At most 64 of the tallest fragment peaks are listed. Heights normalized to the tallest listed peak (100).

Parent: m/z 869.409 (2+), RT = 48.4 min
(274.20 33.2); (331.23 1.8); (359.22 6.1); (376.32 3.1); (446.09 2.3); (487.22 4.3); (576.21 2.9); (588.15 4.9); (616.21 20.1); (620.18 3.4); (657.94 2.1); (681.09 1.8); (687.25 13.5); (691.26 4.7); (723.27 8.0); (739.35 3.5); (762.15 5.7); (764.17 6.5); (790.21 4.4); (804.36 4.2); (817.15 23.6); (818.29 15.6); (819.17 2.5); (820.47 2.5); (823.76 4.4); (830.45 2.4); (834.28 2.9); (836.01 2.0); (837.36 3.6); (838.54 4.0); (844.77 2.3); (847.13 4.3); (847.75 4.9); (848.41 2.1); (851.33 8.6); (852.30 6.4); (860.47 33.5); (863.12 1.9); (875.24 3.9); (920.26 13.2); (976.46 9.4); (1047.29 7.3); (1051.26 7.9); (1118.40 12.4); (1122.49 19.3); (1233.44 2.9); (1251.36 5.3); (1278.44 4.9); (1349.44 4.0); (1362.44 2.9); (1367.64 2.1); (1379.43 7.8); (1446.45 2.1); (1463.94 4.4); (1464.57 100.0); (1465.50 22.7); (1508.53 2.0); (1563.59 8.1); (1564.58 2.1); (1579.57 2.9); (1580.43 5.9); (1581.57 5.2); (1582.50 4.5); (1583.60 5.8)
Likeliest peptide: [TMT6plex]-EQEAMGTAAC[Carbamidomethyl]ADVR (0.99)
Modified residues: a TMT 6/10/11-plex tag on the N-terminus and carbamidomethylation on C10; Theoretical neutral mass: 1736.8025 Da; Share of listed intensity explained: 70%; Protein match: Vacuolar protein sorting-associated protein 52 homolog (Vps52, Q8C754); Location: 211-224; Protein's organism: Mus musculus; Residues whose order the peaks leave open: none
Peak assignments: y2 = 274.20; a1 = 331.23; b1 = 359.22; b2 = 487.22; a3 = 588.15; b3 = 616.21; y5 = 620.18; b4 = 687.25; y6 = 691.26; y7 = 762.15; a5 = 790.21; p-H2O^2 = 860.47; b6 = 875.24; y9 = 920.26; b7 = 976.46; b8 = 1047.29; y10 = 1051.26; b9 = 1118.40; y11 = 1122.49; y12-H2O = 1233.44; y12 = 1251.36; b10 = 1278.44; b11 = 1349.44; y13-NH3 = 1362.44; y13 = 1379.43; b12-H2O = 1446.45; b12 = 1464.57; b12 13C = 1465.50; b13 = 1563.59; b13 13C = 1564.58

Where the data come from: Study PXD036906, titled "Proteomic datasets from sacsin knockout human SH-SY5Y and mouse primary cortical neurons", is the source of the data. Sample from Mus musculus. The protease used was trypsin. Fragmentation method: CID. Fragment tolerance: 0.5 m/z.